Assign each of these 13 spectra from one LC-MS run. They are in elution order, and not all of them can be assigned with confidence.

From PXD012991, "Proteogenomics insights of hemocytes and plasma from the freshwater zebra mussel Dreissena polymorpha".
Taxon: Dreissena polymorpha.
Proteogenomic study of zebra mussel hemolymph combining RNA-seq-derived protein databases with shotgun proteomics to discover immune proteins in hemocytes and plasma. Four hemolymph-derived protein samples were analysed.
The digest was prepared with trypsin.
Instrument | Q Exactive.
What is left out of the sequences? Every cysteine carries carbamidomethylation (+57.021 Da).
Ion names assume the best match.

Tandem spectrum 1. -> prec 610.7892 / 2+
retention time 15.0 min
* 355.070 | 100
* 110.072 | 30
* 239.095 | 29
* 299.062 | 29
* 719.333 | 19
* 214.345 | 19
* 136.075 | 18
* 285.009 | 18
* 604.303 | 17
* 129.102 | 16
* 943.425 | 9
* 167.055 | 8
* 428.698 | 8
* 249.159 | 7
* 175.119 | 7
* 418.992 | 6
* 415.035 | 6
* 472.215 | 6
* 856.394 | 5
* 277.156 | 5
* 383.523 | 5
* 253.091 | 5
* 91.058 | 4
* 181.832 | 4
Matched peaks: 175.119 [y1], 604.303 [y6], 719.333 [y7], 856.394 [y8], 428.698 [y8^2], 943.425 [y9], 472.215 [y9^2], 277.156 [b2], 249.159 [a2], 110.072 [immonium H], 136.075 [immonium Y]
Call: YLSHDGSTPSR isolated at M+1
P(correct): 99%
Explained intensity: 35%
Organism: Dreissena polymorpha
Neutral mass: 1219.564 Da (M+1 peak)

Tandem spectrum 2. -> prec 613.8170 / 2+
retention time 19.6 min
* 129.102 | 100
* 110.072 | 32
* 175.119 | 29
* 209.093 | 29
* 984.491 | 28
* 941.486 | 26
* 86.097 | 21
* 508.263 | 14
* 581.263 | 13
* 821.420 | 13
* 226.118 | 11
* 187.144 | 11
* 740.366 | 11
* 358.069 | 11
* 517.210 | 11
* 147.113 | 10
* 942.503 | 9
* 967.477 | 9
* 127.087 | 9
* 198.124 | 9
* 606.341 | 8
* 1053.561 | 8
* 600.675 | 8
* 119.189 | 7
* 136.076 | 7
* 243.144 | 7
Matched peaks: 175.119 [y1], 606.341 [y4], 821.420 [y6], 984.491 [y7], 243.144 [b2], 967.477 [y7-NH3], 226.118 [b2-NH3], 136.076 [immonium Y]
Call: NKYNTPK(+43.01)YR
P(correct): 85%
Explained intensity: 25%
Organism: Dreissena polymorpha
Neutral mass: 1225.619 Da

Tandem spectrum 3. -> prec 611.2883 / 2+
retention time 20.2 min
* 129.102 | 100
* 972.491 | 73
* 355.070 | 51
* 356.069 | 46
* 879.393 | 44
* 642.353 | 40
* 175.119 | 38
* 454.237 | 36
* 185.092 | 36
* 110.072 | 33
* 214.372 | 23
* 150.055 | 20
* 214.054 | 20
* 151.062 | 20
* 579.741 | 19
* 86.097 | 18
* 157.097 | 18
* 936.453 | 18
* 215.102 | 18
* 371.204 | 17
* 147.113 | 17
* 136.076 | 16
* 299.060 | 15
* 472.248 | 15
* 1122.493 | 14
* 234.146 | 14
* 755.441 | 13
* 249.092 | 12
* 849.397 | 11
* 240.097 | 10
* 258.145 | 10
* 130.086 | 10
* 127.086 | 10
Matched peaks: 147.113 [y1], 234.146 [y2], 371.204 [y3], 472.248 [y4], 642.353 [y6], 755.441 [y7], 972.491 [y9], 249.092 [b2], 129.102 [y1-H2O], 130.086 [y1-NH3], 454.237 [y4-H2O], 185.092 [b2-CH4SO], 86.097 [immonium L/I], 110.072 [immonium H]
Call: TM(+15.99)GCLGITHSK isolated at M+1
P(correct): 90%
Explained intensity: 51%
Organism: Dreissena polymorpha
Neutral mass: 1220.562 Da (M+1 peak)

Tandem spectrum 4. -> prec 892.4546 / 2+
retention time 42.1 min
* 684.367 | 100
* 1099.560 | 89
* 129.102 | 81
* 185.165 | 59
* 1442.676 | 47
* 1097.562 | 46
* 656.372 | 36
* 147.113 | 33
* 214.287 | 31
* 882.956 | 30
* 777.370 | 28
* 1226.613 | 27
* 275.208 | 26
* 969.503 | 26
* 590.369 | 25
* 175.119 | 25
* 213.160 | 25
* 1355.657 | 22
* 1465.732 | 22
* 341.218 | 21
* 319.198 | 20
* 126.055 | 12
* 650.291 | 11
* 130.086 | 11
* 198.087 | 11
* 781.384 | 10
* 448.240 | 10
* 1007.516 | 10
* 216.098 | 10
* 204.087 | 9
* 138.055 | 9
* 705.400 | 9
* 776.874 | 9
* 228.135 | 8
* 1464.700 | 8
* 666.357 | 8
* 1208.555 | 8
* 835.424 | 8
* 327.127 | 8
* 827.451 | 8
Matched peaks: 147.113 [y1], 275.208 [y2], 590.369 [y5], 705.400 [y6], 969.503 [y8], 1097.562 [y10], 1226.613 [y11], 1355.657 [y12], 1442.676 [y13], 835.424 [y15^2], 213.160 [b2], 341.218 [b3], 129.102 [y1-H2O], 130.086 [y1-NH3], 776.874 [y14-H2O^2], 777.370 [y14-NH3^2], 185.165 [a2], 882.956 [parent-H2O^2], 198.087 [int(QS-H2O)], 216.098 [int(QS)], 228.135 [int(VQ)]
Call: IVQSEEGATYDAMLKK isolated at M+1
P(correct): 99%
Explained intensity: 56%
Organism: Dreissena polymorpha
Neutral mass: 1782.895 Da (M+1 peak)

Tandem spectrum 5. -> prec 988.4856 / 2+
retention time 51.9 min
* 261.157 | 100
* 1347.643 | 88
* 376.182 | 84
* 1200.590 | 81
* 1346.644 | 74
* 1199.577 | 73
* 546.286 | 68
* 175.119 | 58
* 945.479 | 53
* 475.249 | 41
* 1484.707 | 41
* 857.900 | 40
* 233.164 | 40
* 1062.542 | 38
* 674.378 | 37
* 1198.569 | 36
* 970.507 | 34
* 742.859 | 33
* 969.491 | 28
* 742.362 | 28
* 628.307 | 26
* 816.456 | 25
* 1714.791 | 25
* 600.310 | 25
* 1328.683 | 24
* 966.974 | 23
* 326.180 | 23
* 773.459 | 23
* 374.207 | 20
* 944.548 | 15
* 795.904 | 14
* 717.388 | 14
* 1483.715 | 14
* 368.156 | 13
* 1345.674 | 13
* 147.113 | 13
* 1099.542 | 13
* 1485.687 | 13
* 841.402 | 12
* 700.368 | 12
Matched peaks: 175.119 [y1], 1198.569 [y9], 261.157 [b2], 628.307 [b5], 233.164 [a2], 600.310 [a5], 1199.577 [y9+i], 1200.590 [y9+2i]
Call: FITEHFTEKEEYMIR isolated at M+3
P(correct): 70%
Neutral mass: 1974.957 Da (M+3 peak)

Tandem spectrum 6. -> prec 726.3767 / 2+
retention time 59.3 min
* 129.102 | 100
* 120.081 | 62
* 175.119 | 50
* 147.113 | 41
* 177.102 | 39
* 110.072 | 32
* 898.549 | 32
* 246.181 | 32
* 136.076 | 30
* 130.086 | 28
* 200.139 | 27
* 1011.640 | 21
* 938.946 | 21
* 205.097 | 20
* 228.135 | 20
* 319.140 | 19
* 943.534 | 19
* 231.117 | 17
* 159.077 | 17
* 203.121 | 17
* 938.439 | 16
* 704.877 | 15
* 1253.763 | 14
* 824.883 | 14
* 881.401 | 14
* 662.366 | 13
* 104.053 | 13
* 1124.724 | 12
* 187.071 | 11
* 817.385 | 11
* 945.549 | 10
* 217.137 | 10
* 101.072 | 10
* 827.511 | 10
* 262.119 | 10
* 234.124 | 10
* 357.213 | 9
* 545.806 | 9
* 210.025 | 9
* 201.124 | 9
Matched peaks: no assignments
Call: unassigned
Neutral mass: 1450.739 Da

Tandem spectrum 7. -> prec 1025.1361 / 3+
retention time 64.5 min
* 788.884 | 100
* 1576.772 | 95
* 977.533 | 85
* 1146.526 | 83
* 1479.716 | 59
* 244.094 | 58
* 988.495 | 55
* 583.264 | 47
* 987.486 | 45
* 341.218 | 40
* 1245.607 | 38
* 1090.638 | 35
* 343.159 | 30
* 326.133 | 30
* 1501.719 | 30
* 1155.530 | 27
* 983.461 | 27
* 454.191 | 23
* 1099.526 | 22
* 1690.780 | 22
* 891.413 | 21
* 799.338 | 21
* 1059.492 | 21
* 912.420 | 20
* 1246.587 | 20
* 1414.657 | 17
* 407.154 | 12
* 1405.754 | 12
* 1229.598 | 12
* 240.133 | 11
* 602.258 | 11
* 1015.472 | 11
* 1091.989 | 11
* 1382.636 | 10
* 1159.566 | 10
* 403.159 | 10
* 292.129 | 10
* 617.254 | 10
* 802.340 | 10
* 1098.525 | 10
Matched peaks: 583.264 [y4], 799.338 [y6], 912.420 [y7], 983.461 [y8], 1146.526 [y9], 1245.607 [y10], 1382.636 [y11], 1479.716 [y12], 1576.772 [y13], 788.884 [y13^2], 1690.780 [y14], 1155.530 [y20^2], 326.133 [b3-H2O], 454.191 [b4-H2O], 617.254 [b5-H2O], 802.340 [b7-H2O], 244.094 [int(DQ)], 292.129 [int(QY)], 343.159 [int(VDQ)], 407.154 [int(DQY)]
Call: EVDQYQGAAQYENPPHVYALTDNMYR isolated at M+1
P(correct): 90%
Explained intensity: 60%
Organism: Dreissena polymorpha
Neutral mass: 3072.386 Da (M+1 peak)

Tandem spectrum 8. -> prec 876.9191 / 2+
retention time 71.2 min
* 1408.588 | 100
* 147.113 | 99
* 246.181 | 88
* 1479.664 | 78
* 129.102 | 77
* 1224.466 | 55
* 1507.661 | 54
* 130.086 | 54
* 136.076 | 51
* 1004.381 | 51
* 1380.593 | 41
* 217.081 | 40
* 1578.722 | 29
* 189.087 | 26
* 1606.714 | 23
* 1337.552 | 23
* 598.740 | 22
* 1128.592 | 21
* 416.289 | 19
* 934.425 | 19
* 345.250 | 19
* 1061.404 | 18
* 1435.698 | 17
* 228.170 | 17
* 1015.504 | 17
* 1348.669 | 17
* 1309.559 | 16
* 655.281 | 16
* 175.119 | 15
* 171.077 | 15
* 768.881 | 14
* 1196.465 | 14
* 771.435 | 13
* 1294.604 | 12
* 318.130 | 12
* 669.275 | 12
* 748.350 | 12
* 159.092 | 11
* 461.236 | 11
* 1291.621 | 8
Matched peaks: 147.113 [y1], 246.181 [y2], 345.250 [y3], 416.289 [y4], 1015.504 [y9], 1128.592 [y10], 1348.669 [y12], 1435.698 [y13], 768.881 [y14^2], 217.081 [b2], 318.130 [b3], 1004.381 [b9], 1061.404 [b10], 1224.466 [b11], 1337.552 [b12], 1408.588 [b13], 1507.661 [b14], 1606.714 [b15], 129.102 [y1-H2O], 130.086 [y1-NH3], 228.170 [y2-H2O], 189.087 [a2], 1196.465 [a11], 1309.559 [a12], 1380.593 [a13], 1479.664 [a14], 1578.722 [a15], 136.076 [immonium Y]
Call: SETSGYLEDGYLAVVK with a sodium ion in place of a proton (+21.982 Da); the site is not settled
P(correct): 90%
Organism: Dreissena polymorpha
Neutral mass: 1751.824 Da

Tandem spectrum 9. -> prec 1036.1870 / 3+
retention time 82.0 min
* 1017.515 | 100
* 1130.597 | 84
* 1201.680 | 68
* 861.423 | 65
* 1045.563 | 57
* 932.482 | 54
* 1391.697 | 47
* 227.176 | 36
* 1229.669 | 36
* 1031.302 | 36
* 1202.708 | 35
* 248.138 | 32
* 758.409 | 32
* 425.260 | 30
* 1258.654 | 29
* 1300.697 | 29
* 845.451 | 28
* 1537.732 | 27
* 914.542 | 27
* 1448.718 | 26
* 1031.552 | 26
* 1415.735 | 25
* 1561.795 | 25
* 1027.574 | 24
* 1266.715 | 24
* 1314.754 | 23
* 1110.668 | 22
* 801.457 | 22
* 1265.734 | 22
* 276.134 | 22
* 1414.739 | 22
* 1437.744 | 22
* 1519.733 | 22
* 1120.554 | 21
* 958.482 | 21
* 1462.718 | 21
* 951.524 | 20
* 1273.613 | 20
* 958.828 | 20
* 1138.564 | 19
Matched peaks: 425.260 [y3], 861.423 [y7], 1017.515 [y9], 1130.597 [y10], 1229.669 [y11], 1300.697 [y12], 1414.739 [y13], 1561.795 [y14], 227.176 [b2], 951.524 [b10-NH3], 1415.735 [y13+i]
Call: LIEAGVQSLGTDECAFNAVLGVSSFDHLR isolated at M+1
P(correct): 90%
Explained intensity: 36%
Organism: Dreissena polymorpha
Neutral mass: 3105.539 Da (M+1 peak)

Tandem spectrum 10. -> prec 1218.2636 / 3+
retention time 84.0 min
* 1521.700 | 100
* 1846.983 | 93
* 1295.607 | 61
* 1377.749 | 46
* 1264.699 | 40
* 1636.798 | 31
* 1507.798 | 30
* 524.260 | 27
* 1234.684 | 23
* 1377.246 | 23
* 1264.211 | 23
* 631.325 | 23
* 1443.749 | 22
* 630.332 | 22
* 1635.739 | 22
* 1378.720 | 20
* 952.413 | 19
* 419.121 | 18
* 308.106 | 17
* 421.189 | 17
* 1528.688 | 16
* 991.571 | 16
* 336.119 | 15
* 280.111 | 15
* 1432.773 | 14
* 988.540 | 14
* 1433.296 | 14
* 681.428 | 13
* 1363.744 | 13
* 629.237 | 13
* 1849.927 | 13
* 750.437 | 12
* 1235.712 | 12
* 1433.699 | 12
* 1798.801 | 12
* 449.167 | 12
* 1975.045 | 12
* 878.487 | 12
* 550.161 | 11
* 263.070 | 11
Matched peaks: 524.260 [y3], 750.437 [y5], 878.487 [y6], 991.571 [y7], 1234.684 [y10], 1363.744 [y11], 1507.798 [y13], 1846.983 [y16], 1975.045 [y17], 1264.211 [y22^2], 1377.246 [y24^2], 263.070 [b2], 1432.773 [y12-H2O], 419.121 [b4-H2O], 550.161 [b5-H2O], 1636.798 [b30-H2O^2], 681.428 [int(PLTLQK)], 1377.749 [y24^2+i]
Call: DM(+15.99)SSMSDQPEPLTLQKPIEGSESGVLQLIYWR isolated at M+2
P(correct): 75%
Alternative assignments: DM(+15.99)SSMSDQPEPLTLQ(+0.98)KPIEGSESGVLQLIYWR isolated at M+1 (prob. 10%)
Either deamidation, or the instrument picked a heavier isotope.
Organism: Dreissena polymorpha
Neutral mass: 3651.769 Da (M+2 peak)

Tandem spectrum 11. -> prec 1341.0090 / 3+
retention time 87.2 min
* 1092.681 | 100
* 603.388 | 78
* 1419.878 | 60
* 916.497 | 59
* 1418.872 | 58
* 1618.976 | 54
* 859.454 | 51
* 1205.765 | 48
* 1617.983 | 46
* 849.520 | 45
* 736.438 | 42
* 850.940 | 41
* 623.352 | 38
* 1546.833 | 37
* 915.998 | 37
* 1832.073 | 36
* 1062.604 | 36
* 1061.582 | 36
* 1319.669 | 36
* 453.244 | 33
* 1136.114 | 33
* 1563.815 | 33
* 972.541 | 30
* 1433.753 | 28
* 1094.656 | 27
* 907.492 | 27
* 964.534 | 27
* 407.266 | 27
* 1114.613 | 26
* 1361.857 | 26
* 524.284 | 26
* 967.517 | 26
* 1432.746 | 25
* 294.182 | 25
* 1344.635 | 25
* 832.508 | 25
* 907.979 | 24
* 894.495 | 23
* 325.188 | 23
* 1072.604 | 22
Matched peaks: 294.182 [y2], 407.266 [y3], 603.388 [y5], 1344.635 [y11], 967.517 [b10]
Call: QAAIEAGVQVVPGTPGPVESAQQALEFCETYGMPVIFK isolated at M+2
P(correct): 40%
Neutral mass: 4020.005 Da (M+2 peak)

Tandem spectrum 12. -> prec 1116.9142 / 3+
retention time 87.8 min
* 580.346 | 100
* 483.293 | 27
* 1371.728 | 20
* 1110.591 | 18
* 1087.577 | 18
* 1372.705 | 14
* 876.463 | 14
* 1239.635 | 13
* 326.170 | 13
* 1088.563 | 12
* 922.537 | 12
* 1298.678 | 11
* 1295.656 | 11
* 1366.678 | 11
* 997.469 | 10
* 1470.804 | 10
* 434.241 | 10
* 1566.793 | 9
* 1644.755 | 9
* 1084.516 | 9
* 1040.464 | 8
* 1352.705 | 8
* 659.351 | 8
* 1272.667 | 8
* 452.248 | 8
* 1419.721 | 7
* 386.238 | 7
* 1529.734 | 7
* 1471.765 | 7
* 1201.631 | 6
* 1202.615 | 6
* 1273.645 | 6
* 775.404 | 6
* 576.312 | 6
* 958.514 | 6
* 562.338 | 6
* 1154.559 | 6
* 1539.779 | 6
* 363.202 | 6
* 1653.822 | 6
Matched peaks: 386.238 [y4], 483.293 [y5], 580.346 [y6], 922.537 [y10], 1110.591 [y12], 1239.635 [y13], 1352.705 [y14], 1653.822 [y16], 775.404 [b7], 876.463 [b8], 1201.631 [b11], 1272.667 [b12], 1419.721 [b13], 1566.793 [b14], 326.170 [int(PDL)], 363.202 [int(PPPA)], 434.241 [int(PPPAA)], 576.312 [int(PDLLH)]
Call: AQPDLLHTPDLAFFKDWLEGMGATLPPPAAK isolated at M+1
P(correct): 90%
Explained intensity: 57%
Organism: Dreissena polymorpha
Neutral mass: 3347.721 Da (M+1 peak)

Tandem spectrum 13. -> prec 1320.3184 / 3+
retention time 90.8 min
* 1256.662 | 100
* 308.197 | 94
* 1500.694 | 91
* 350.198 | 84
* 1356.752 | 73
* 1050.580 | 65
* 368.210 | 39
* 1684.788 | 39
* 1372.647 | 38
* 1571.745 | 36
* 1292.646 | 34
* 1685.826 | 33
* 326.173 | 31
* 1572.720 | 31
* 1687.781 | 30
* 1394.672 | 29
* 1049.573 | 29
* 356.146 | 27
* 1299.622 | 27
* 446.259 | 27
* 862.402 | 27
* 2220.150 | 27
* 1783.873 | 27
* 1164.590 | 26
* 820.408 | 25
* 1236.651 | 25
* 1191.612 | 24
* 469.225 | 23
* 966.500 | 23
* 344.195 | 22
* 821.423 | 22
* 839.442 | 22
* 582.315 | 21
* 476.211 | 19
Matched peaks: 862.402 [y7], 1372.647 [y11], 1500.694 [y13], 1571.745 [y14], 1684.788 [y15], 1783.873 [y16], 344.195 [b3]
Call: LMVQLSQSQDDEIGDGTTGVVVLAGALMEHAEQMLDR isolated at M+2
P(correct): 55%
Neutral mass: 3957.933 Da (M+2 peak)